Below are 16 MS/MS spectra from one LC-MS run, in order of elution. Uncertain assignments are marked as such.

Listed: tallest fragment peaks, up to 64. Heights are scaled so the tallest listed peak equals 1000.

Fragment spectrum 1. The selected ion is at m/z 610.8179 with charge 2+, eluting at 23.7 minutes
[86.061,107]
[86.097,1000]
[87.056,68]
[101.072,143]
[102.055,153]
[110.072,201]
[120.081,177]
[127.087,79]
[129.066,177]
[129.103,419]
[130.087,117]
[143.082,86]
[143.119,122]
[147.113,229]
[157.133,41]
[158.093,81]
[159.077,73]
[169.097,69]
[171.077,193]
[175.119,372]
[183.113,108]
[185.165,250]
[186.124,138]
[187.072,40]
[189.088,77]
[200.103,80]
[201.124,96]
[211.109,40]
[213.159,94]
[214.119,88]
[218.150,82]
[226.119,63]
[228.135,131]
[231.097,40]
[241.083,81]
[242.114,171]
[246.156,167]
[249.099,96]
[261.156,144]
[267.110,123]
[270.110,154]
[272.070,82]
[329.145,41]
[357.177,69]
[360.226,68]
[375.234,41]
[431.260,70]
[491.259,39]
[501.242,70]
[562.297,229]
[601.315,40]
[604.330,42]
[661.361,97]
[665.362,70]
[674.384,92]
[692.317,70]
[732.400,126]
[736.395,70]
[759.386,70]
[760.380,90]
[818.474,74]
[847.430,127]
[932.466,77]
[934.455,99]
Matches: {"INEQASFAVNK": 0.99}
Bond coverage: 8 of 10 | Neutral mass: 1219.621 Da | Order taken from the database: I1-N2, S6-F7
Ion assignments:
147.113  y1 +K
261.156  y2 +N
360.226  y3 +V
431.260  y4 +A
665.362  y6 +SF
736.395  y7 +A
228.135  b2 +IN
357.177  b3 +E
129.103  y1-18
130.087  y1-17
847.430  y8-17
211.109  b2-17
329.145  internal-EQA
86.097  immonium L/I
87.056  immonium N
101.072  immonium Q
102.055  immonium E
120.081  immonium F

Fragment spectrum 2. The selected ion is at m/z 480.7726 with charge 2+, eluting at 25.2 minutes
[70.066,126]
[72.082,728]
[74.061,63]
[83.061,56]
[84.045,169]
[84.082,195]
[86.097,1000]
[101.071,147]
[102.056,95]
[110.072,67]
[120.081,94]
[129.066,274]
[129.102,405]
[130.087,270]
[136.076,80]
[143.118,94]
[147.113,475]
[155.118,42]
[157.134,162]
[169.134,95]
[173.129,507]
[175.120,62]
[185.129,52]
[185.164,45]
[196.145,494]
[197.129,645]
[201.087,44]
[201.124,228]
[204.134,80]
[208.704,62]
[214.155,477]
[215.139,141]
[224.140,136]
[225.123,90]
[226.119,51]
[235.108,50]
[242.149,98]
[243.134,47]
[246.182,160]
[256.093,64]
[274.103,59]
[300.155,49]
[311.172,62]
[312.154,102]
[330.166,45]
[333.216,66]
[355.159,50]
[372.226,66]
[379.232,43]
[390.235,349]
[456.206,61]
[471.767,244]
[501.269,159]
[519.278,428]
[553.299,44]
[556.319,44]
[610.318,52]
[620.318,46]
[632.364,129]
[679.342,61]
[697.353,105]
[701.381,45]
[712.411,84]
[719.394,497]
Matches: {"QISLEGSVK": 0.99}
Bond coverage: 7 of 8 | Neutral mass: 959.531 Da | Order taken from the database: Q1-I2
Ion assignments:
147.113  y1 +K
246.182  y2 +V
333.216  y3 +S
390.235  y4 +G
519.278  y5 +E
632.364  y6 +L
719.394  y7 +S
242.149  b2 +QI
129.102  y1-18
130.087  y1-17
372.226  y4-18
501.269  y5-18
701.381  y7-18
224.140  b2-18
225.123  b2-17
311.172  b3-18
312.154  b3-17
553.299  b5-18
610.318  b6-18
697.353  b7-18
101.071  a1
214.155  a2
471.767  parent-18^2
173.129  internal-IS-28
201.124  internal-IS
215.139  internal-LE-28
243.134  internal-LE
256.093  internal-EGS-18
274.103  internal-EGS
300.155  internal-LEG
330.166  internal-SLE
72.082  immonium V
84.045  immonium E-18
84.082  immonium K-17
86.097  immonium L/I
102.056  immonium E

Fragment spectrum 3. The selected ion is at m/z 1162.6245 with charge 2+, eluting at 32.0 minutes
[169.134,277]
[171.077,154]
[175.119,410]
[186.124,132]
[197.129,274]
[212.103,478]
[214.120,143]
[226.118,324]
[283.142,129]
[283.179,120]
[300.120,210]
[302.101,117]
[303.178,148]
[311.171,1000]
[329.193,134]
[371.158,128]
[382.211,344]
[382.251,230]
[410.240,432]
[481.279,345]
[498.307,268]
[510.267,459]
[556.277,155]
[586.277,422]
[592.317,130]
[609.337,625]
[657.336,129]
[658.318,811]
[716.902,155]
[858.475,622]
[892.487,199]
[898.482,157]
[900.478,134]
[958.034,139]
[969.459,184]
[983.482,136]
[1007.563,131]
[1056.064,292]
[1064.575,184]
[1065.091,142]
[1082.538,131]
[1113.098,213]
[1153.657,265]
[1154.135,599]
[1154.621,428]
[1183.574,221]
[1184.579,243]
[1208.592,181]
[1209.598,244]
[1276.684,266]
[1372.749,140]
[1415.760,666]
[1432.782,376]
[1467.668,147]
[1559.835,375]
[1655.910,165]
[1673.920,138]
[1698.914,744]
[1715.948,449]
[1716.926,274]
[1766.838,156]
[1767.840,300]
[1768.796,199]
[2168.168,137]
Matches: {"VPNVAQPSVPVAAGPVVRPC(cam)PGR": 0.90}
Bond coverage: 10 of 22 | Neutral mass: 2323.234 Da | Order taken from the database: P7-V9, P10-R18, P19-C20, P21-G22
Ion assignments:
175.119  y1 +R
329.193  y3 +PG
586.277  y5 +PC(cam)
1432.782  y14
716.902  y14^2
1715.948  y17 +PSV
858.475  y17^2
958.034  y19^2 +AQ
1007.563  y20^2 +V
1064.575  y21^2 +N
1113.098  y22^2 +P
197.129  b2 +VP
311.171  b3 +N
410.240  b4 +V
481.279  b5 +A
609.337  b6 +Q
892.487  b9 +PSV
1415.760  y14-17
1698.914  y17-17
1056.064  y21-17^2
592.317  b6-17
169.134  a2
283.179  a3
1154.135  parent-17^2
186.124  internal-NV-28
212.103  internal-PN
214.120  internal-NV
226.118  internal-QP
382.211  internal-PNVA
510.267  internal-PNVAQ

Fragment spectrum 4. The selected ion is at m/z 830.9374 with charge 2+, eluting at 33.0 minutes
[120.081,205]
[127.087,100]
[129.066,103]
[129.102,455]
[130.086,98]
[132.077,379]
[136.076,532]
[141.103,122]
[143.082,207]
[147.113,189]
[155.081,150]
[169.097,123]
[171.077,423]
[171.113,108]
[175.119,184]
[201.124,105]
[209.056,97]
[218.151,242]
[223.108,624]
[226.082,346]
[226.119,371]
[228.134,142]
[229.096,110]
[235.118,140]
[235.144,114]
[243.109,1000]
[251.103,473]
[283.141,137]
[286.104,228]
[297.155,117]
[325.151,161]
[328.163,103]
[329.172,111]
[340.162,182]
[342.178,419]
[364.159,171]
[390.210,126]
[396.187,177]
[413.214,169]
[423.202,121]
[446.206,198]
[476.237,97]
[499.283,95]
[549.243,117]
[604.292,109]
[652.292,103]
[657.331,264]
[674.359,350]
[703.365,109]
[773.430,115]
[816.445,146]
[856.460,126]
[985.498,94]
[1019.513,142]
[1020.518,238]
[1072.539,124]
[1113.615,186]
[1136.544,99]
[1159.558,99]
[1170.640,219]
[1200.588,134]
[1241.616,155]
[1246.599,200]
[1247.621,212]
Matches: {"VGGNYGPTVLVQEEAK": 0.99}
Bond coverage: 9 of 15 | Neutral mass: 1659.860 Da | Order taken from the database: V1-N4, P7-V9
Ion assignments:
147.113  y1 +K
218.151  y2 +A
476.237  y4 +EE
604.292  y5 +Q
703.365  y6 +V
816.445  y7 +L
1113.615  y10 +PTV
1170.640  y11 +G
328.163  b4
130.086  y1-17
201.124  y2-17
129.102  a2
136.076  immonium Y

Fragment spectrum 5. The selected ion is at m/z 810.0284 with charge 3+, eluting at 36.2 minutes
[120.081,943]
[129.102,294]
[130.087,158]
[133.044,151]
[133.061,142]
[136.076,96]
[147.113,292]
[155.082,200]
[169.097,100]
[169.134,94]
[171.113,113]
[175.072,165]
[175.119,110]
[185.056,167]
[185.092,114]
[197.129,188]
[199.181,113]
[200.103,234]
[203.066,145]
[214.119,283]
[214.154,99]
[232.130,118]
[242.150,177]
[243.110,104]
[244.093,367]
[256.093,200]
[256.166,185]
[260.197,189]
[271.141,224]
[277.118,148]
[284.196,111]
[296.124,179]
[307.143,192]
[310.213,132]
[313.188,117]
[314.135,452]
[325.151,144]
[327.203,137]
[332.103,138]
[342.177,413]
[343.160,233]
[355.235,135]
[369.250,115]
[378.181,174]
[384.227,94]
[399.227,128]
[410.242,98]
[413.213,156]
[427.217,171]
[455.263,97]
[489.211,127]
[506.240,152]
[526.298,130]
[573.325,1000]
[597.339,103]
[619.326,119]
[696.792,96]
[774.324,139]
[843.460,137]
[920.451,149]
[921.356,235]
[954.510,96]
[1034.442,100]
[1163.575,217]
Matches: {"DSAQKDEM(ox)IFEDC(cam)GNVPSEIK": 0.90}
Bond coverage: 8 of 20 | Neutral mass: 2427.063 Da | Order taken from the database: D1-S2, A3-E7, F10-C13, G14-V16, P17-E19
Ion assignments:
147.113  y1 +K
260.197  y2 +I
573.325  y5 +PSE
843.460  y8 +GNV
203.066  b2 +DS
774.324  b7
921.356  b8 +M(ox)
1034.442  b9 +I
129.102  y1-18
130.087  y1-17
185.056  b2-18
256.093  b3-18
175.072  a2
271.141  internal-GNV
296.124  internal-PSE-18
314.135  internal-PSE
332.103  internal-C(cam)GN
427.217  internal-PSEI
120.081  immonium F
133.044  immonium C(cam)

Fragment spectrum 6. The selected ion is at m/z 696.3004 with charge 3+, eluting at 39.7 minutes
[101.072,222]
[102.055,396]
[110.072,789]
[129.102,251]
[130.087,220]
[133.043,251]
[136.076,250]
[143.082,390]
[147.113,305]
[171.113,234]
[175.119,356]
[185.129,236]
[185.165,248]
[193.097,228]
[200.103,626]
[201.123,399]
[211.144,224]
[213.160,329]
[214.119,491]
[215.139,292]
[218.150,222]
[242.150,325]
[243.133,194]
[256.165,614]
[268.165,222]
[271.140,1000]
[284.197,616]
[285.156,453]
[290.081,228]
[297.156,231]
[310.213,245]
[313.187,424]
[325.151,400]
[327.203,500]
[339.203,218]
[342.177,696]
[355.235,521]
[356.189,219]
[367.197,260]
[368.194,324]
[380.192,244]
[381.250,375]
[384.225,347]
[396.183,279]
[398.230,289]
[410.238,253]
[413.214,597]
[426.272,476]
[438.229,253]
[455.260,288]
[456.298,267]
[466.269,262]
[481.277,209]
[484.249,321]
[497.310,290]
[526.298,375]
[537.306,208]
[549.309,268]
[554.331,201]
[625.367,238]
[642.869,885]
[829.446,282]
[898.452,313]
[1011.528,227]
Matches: {"IEC(cam)ETAESTEDC(cam)IAM(ox)IAK": 0.60}
Neutral mass: 2085.879 Da
Ion assignments:
147.113  y1 +K
218.150  y2 +A
549.309  y5 +AM(ox)I
243.133  b2 +IE
129.102  y1-18
130.087  y1-17
201.123  y2-17
215.139  a2
102.055  immonium E
133.043  immonium C(cam)

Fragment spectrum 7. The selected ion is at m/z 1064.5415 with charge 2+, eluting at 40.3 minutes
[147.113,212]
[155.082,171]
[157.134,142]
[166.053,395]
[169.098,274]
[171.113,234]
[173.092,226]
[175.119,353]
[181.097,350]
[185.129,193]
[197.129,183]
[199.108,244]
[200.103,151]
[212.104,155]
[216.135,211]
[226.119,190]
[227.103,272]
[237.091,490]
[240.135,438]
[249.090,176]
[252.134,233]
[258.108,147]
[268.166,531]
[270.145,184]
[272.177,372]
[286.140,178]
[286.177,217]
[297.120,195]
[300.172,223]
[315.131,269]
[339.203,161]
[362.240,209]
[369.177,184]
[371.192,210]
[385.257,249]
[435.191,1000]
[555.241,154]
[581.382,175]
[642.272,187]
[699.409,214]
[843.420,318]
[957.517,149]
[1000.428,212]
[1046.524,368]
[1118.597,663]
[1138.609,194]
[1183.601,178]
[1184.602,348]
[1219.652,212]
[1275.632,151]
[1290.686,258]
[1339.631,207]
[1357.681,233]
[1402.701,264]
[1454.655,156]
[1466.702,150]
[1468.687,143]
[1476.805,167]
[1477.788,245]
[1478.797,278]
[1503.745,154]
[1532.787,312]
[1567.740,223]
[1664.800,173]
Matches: {"YATM(ox)INQATPYNYPVPLR": 0.90}
Bond coverage: 7 of 17 | Neutral mass: 2127.068 Da | Order taken from the database: Y1-I5, N6-Q7, P10-Y13, P14-V15, P16-L17
Ion assignments:
175.119  y1 +R
385.257  y3 +PL
581.382  y5 +PV
1118.597  y9
1219.652  y10 +T
1290.686  y11 +A
1532.787  y13 +NQ

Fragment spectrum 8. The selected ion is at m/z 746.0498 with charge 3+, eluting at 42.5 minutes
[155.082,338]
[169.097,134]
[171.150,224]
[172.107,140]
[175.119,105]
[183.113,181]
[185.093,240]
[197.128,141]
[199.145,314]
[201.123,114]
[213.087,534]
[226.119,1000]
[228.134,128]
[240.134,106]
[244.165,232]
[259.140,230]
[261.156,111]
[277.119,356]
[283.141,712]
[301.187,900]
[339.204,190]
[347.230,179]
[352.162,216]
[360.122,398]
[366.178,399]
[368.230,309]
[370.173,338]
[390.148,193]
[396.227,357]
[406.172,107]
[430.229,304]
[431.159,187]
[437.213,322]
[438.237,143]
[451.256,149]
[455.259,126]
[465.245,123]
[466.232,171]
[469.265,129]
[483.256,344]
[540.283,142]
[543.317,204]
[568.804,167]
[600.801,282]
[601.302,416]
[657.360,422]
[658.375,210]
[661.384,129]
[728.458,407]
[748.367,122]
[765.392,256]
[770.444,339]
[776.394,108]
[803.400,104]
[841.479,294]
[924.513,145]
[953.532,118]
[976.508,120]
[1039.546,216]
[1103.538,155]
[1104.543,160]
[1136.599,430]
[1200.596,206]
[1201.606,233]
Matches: {"GPQISGPQISAPDM(ox)ALNLEGPK": 0.99}
Bond coverage: 15 of 21 | Neutral mass: 2235.128 Da | Order taken from the database: G1-P2, P7-Q8, I9-A11, D13-M14, P21-K22
Ion assignments:
244.165  y2 +PK
301.187  y3 +G
430.229  y4 +E
543.317  y5 +L
657.360  y6 +N
770.444  y7 +L
841.479  y8 +A
1103.538  y10 +DM(ox)
1200.596  y11 +P
600.801  y11^2
155.082  b2 +GP
283.141  b3 +Q
396.227  b4 +I
483.256  b5 +S
540.283  b6 +G
765.392  b8 +PQ
924.513  y9-64
1039.546  y10-64
1136.599  y11-64
568.804  y11-64^2
465.245  b5-18
466.232  b5-17
748.367  b8-17
368.230  a4
455.259  a5
339.204  internal-PQI
360.122  internal-PDM(ox)
370.173  internal-SGPQ
431.159  internal-APDM(ox)
601.302  y11^2 M+1
1104.543  y10 M+1
1201.606  y11 M+1

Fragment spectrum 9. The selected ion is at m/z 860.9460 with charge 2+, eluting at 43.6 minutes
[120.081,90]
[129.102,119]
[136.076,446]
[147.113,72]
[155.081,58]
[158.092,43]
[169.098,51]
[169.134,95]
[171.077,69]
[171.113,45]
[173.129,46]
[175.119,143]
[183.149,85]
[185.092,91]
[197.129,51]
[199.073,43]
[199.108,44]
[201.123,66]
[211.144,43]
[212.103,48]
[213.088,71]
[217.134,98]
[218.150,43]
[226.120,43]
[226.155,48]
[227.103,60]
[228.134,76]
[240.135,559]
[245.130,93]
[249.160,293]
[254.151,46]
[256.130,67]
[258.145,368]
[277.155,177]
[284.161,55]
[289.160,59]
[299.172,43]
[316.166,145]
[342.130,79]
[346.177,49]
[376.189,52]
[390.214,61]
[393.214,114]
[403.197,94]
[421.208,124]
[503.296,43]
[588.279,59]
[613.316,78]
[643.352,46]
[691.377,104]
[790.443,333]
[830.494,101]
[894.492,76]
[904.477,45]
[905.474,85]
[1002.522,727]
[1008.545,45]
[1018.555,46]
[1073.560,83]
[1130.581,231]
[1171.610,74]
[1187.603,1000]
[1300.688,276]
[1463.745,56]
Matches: {"GSIYIGGAPDVSTLTGGR": 0.99}
Bond coverage: 13 of 17 | Neutral mass: 1719.877 Da | Order taken from the database: G1-I3, S12-T13
Ion assignments:
175.119  y1 +R
289.160  y3 +GG
390.214  y4 +T
503.296  y5 +L
691.377  y7 +ST
790.443  y8 +V
905.474  y9 +D
1002.522  y10 +P
1073.560  y11 +A
1130.581  y12 +G
1187.603  y13 +G
1300.688  y14 +I
1463.745  y15 +Y
258.145  b3 +GSI
421.208  b4 +Y
158.092  y1-17
240.135  b3-18
403.197  b4-18
393.214  a4
169.098  internal-AP
171.113  internal-IG
173.129  internal-SI-28
185.092  internal-PD-28
201.123  internal-SI
213.088  internal-PD
226.120  internal-GAP
228.134  internal-IGG
249.160  internal-IY-28
277.155  internal-IY
299.172  internal-IGGA
613.316  internal-PDVSTL
136.076  immonium Y

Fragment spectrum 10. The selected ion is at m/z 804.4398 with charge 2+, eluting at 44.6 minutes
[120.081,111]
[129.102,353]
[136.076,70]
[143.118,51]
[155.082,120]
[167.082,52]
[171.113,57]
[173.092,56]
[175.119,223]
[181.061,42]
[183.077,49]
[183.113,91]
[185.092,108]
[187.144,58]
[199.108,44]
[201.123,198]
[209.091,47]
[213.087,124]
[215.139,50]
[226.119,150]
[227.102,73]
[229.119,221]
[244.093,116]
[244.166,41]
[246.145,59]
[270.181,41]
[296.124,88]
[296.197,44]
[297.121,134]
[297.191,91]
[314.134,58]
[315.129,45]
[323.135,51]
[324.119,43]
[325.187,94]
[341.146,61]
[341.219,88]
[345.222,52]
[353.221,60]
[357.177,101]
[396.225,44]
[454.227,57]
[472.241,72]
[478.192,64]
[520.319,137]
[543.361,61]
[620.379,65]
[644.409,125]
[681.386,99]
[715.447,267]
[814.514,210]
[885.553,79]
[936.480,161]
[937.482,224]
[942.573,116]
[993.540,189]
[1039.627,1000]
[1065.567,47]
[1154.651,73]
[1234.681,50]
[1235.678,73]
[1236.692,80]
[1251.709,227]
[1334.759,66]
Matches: {"LDQPDPGAVATAAILR": 0.99}
Bond coverage: 11 of 15 | Neutral mass: 1606.865 Da | Order taken from the database: L1-D2, A12-L15
Ion assignments:
175.119  y1 +R
543.361  y5
644.409  y6 +T
715.447  y7 +A
814.514  y8 +V
885.553  y9 +A
942.573  y10 +G
1039.627  y11 +P
520.319  y11^2
1154.651  y12 +D
1251.709  y13 +P
229.119  b2 +LD
357.177  b3 +Q
454.227  b4 +P
1234.681  y13-17
681.386  y14-18^2
201.123  a2
143.118  internal-AV-28
155.082  internal-PG
171.113  internal-AV
173.092  internal-AT
185.092  internal-PD-28
213.087  internal-PD
226.119  internal-QP
244.093  internal-DQ
325.187  internal-PGAV
341.146  internal-DQP
396.225  internal-PGAVA
1235.678  y13-17 M+1
1236.692  y13-17 M+2

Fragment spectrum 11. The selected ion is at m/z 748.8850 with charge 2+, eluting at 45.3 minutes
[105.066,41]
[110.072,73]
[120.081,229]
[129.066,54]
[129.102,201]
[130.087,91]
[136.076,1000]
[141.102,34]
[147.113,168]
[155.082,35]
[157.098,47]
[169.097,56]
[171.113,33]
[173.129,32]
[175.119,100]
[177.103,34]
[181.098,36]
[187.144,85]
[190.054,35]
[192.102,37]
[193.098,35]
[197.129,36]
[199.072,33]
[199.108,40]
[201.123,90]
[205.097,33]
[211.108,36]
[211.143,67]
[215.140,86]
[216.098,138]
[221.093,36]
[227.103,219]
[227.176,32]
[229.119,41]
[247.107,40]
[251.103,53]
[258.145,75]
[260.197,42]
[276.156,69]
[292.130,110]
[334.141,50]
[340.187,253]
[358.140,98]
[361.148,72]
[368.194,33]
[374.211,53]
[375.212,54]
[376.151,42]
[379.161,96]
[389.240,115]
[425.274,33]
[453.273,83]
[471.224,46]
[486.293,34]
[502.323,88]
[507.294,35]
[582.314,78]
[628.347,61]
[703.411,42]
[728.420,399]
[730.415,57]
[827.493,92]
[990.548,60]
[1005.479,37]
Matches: {"AGYSQYVPEILEK": 0.99}
Bond coverage: 10 of 12 | Neutral mass: 1495.755 Da | Order taken from the database: A1-G2, P8-E9
Ion assignments:
147.113  y1 +K
276.156  y2 +E
389.240  y3 +L
502.323  y4 +I
728.420  y6 +PE
827.493  y7 +V
990.548  y8 +Y
129.066  b2 +AG
292.130  b3 +Y
379.161  b4 +S
129.102  y1-18
130.087  y1-17
258.145  y2-18
361.148  b4-18
193.098  internal-GY-28
197.129  internal-VP
199.108  internal-PE-28
216.098  internal-SQ
221.093  internal-GY
227.103  internal-PE
227.176  internal-IL
251.103  internal-YS
340.187  internal-PEI
453.273  internal-PEIL
582.314  internal-PEILE
136.076  immonium Y

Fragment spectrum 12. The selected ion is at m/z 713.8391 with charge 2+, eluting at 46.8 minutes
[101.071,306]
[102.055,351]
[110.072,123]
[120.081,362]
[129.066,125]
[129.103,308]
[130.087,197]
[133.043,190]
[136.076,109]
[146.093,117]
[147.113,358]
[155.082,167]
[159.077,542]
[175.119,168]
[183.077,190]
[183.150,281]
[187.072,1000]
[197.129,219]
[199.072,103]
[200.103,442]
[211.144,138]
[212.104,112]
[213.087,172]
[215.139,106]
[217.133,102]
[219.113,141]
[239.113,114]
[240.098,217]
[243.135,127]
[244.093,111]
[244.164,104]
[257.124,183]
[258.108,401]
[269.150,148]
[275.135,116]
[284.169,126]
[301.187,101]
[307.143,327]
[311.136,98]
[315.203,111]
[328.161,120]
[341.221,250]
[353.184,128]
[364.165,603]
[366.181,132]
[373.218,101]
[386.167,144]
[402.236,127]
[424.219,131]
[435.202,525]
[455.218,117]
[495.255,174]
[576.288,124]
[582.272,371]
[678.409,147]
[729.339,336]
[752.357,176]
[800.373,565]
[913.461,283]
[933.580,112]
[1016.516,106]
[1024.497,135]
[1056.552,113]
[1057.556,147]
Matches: {"DAAQQIAFFAGC(cam)K": 0.99}
Bond coverage: 11 of 12 | Neutral mass: 1425.664 Da | Order taken from the database: D1-A2
Ion assignments:
147.113  y1 +K
307.143  y2 +C(cam)
364.165  y3 +G
435.202  y4 +A
582.272  y5 +F
729.339  y6 +F
800.373  y7 +A
913.461  y8 +I
187.072  b2 +DA
258.108  b3 +A
386.167  b4 +Q
129.103  y1-18
130.087  y1-17
1024.497  y9-17
240.098  b3-18
159.077  a2
129.066  internal-AG
200.103  internal-AQ
219.113  internal-AF
257.124  internal-QQ
328.161  internal-AQQ
366.181  internal-AFF
101.071  immonium Q
120.081  immonium F
133.043  immonium C(cam)

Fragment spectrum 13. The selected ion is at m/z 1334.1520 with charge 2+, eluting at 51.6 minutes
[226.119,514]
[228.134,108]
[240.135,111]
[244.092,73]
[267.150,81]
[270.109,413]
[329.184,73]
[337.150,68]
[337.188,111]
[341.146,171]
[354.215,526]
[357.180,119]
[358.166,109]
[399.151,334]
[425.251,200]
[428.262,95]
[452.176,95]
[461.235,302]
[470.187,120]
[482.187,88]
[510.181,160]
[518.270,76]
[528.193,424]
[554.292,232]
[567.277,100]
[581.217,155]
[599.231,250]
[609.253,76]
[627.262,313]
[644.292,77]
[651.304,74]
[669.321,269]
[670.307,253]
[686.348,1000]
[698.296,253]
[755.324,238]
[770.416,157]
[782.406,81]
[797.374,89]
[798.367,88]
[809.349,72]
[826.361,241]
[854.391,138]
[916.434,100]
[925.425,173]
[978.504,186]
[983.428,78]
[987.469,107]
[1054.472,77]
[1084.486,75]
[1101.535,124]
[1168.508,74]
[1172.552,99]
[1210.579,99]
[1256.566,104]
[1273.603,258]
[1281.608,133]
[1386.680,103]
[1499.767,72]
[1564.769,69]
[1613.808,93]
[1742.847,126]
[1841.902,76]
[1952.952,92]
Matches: {"APGDEEVQVENLITANATEPQKAEN": 0.99}
Bond coverage: 16 of 24 | Neutral mass: 2666.289 Da | Order taken from the database: A1-G3, A15-N16, T18-E19, P20-Q21, K22-N25
Ion assignments:
461.235  y4
686.348  y6 +PQ
916.434  y8 +TE
987.469  y9 +A
1172.552  y11 +AN
1273.603  y12 +T
1386.680  y13 +I
1499.767  y14 +L
1613.808  y15 +N
1742.847  y16 +E
1841.902  y17 +V
226.119  b3 +APG
341.146  b4 +D
470.187  b5 +E
599.231  b6 +E
698.296  b7 +V
826.361  b8 +Q
925.425  b9 +V
1054.472  b10 +E
1168.508  b11 +N
1281.608  b12 +L
244.092  y2-18
669.321  y6-17
797.374  y7-18
798.367  y7-17
1084.486  y10-17
1256.566  y12-17
1952.952  y18-17
452.176  b5-18
581.217  b6-18
670.307  a7
228.134  internal-VQ
270.109  internal-PGD
329.184  internal-KAE
354.215  internal-PQK
399.151  internal-PGDE
425.251  internal-PQKA
528.193  internal-PGDEE
554.292  internal-PQKAE
627.262  internal-PGDEEV

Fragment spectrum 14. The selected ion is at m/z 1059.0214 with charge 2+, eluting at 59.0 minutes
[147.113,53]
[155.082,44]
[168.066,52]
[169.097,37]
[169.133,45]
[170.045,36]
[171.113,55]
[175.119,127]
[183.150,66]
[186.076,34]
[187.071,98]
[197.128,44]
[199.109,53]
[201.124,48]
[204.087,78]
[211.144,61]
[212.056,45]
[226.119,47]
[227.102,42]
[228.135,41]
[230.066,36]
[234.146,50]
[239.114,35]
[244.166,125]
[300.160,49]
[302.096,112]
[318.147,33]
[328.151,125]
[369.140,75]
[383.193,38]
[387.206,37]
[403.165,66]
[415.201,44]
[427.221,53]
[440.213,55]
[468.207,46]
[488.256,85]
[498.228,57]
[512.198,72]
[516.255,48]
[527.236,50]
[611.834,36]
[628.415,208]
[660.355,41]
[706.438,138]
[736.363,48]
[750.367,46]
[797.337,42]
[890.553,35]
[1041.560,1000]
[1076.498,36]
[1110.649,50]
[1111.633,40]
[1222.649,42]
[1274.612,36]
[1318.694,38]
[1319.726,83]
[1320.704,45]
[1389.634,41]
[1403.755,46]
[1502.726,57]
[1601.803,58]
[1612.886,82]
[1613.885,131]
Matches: {"TPM(ox)GIVLDALEQQEENVSK": 0.90}
Bond coverage: 8 of 18 | Neutral mass: 2116.028 Da | Order taken from the database: T1-P2, M3-G4, A9-V17
Ion assignments:
147.113  y1 +K
234.146  y2 +S
1274.612  y11
1389.634  y12 +D
1502.726  y13 +L
1601.803  y14 +V
199.109  b2 +TP
403.165  b4 +M(ox)G
516.255  b5 +I
498.228  b5-18
171.113  a2
318.147  a3
488.256  a5

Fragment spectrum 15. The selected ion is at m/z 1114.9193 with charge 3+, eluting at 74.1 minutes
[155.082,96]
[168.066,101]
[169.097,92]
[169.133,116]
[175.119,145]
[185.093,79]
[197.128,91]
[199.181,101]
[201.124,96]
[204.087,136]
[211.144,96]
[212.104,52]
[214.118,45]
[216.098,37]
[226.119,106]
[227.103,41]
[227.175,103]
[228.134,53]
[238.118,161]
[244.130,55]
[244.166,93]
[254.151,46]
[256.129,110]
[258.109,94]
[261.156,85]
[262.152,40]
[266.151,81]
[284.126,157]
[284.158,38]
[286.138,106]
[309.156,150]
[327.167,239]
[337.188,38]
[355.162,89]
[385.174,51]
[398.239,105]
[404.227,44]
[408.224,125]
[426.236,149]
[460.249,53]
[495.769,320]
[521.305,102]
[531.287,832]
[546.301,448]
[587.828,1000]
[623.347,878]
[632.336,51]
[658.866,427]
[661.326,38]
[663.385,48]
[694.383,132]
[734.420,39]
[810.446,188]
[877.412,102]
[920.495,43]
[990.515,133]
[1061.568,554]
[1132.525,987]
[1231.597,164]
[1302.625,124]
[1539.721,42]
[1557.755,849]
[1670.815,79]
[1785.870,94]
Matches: {"LPGVGETPPAAALAAAAVDLPGTAVPSASEDAAAASR": 0.90}
Bond coverage: 15 of 36 | Neutral mass: 3341.736 Da | Order taken from the database: L1-P2, G3-A11, L13-V18, P21-T23, P26-A28, S29-E30
Ion assignments:
175.119  y1 +R
262.152  y2 +S
404.227  y4 +AA
546.301  y6 +AA
661.326  y7 +D
877.412  y9 +SE
1132.525  y12 +PSA
1231.597  y13 +V
1302.625  y14 +A
1557.755  y17 +PGT
1670.815  y18 +L
1785.870  y19 +D
211.144  b2 +LP
990.515  b11
1061.568  b12 +A
1539.721  y17-18
214.118  internal-GVG
238.118  internal-PGT-18
254.151  internal-PGV
256.129  internal-PGT
258.109  internal-DAA
266.151  internal-PPA
286.138  internal-VGE
327.167  internal-PGTA
337.188  internal-PPAA
385.174  internal-GETP
408.224  internal-PPAAA
426.236  internal-PGTAV
521.305  internal-PPAAAL

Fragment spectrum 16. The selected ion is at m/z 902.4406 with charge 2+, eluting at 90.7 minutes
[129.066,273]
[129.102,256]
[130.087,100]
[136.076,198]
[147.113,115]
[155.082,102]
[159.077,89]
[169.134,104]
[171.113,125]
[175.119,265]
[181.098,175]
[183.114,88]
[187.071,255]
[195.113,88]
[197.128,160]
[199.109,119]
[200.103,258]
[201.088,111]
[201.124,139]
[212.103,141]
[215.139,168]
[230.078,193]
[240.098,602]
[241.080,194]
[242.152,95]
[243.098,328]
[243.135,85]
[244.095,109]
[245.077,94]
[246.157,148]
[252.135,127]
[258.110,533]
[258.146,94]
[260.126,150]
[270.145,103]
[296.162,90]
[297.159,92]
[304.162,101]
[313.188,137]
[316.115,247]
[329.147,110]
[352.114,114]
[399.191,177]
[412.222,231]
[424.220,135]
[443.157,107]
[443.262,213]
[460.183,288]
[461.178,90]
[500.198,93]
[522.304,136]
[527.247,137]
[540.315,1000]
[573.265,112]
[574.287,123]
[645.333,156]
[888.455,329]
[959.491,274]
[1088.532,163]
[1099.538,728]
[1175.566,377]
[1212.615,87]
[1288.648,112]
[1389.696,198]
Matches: {"ADEVTLSEAGSVAGAAEAR": 0.99}
Bond coverage: 11 of 18 | Neutral mass: 1802.867 Da | Order taken from the database: A1-D2, G10-V12, A13-E17
Ion assignments:
175.119  y1 +R
246.157  y2 +A
645.333  y7
888.455  y10 +GSV
959.491  y11 +A
1088.532  y12 +E
1175.566  y13 +S
1288.648  y14 +L
1389.696  y15 +T
187.071  b2 +AD
316.115  b3 +E
159.077  a2
200.103  internal-AGA
240.098  internal-EAG-18
258.110  internal-EAG
258.146  internal-SVA
329.147  internal-GAAE

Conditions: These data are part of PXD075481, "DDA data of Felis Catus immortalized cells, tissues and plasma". Biological source: Felis catus. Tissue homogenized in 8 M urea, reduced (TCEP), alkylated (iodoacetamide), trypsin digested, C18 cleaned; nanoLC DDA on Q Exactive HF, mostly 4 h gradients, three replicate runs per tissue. Proteolysis: trypsin. Spectra from Q Exactive HF, fragmentation method HCD.